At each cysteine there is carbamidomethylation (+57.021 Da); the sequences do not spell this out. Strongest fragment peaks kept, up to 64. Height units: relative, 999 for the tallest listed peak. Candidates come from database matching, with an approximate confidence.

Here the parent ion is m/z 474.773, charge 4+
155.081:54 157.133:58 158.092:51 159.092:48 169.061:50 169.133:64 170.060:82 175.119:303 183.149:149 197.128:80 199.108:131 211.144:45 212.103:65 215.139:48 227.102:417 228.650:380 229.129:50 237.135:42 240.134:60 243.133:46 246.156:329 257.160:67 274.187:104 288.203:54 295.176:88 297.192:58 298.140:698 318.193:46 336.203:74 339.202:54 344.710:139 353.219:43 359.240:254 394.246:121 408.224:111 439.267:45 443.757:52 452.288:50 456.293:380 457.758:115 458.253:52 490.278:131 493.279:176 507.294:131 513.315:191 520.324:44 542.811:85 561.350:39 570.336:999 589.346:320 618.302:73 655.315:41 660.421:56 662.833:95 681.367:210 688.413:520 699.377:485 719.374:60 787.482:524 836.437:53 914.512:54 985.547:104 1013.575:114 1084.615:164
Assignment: VPAAIHVVPEALEGGPIAR (secure, 99%)
PTMs: none; Elemental formula: C86H142N24O24; Monoisotopic mass: 1895.0629 Da; Intensity explained: 84%; Bonds covered: 15 of 18; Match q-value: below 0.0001; Organism: Ruegeria pomeroyi; Observed mass: 1895.063 Da; Residues the ladder does not order: V1-P2, P9-E10
Peak identities: 155.081 [int(GP)], 158.092 [y1-NH3+], 169.133 [a2+], 175.119 [y1+], 183.149 [int(PI-CO)], 197.128 [b2+], 199.108 [int(PE-CO)], 211.144 [int(PI)], 212.103 [int(GGP)], 215.139 [int(LE-CO)], 227.102 [int(PE)], 228.650 [y4++], 229.129 [y2-NH3+], 237.135 [int(HV)], 240.134 [int(PAA)], 243.133 [int(LE)], 246.156 [y2+], 257.160 [y5++], 295.176 [b6++], 298.140 [int(PEA)], 336.203 [int(HVV)], 339.202 [b4+], 344.710 [b7++], 353.219 [int(PAAI)], 359.240 [y3+], 394.246 [b8++], 439.267 [y4-NH3+], 452.288 [b5+], 456.293 [y4+], 490.278 [int(PAAIH)], 507.294 [b10++], 513.315 [y5+], 542.811 [b11++], 561.350 [a6+], 570.336 [y6+], 589.346 [b6+], 660.421 [a7+], 681.367 [y7-H2O+], 688.413 [b7+], 699.377 [y7+], 787.482 [b8+], 1013.575 [b10+], 1084.615 [b11+]

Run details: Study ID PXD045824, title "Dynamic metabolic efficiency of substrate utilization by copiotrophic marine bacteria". The study's record names Alteromonas macleodii and Ruegeria pomeroyi DSS-3. The sample: strain: DSS-3; material: cells; medium: glucose + acetate. Enzyme: trypsin. What were the spectra measured on? Orbitrap Fusion.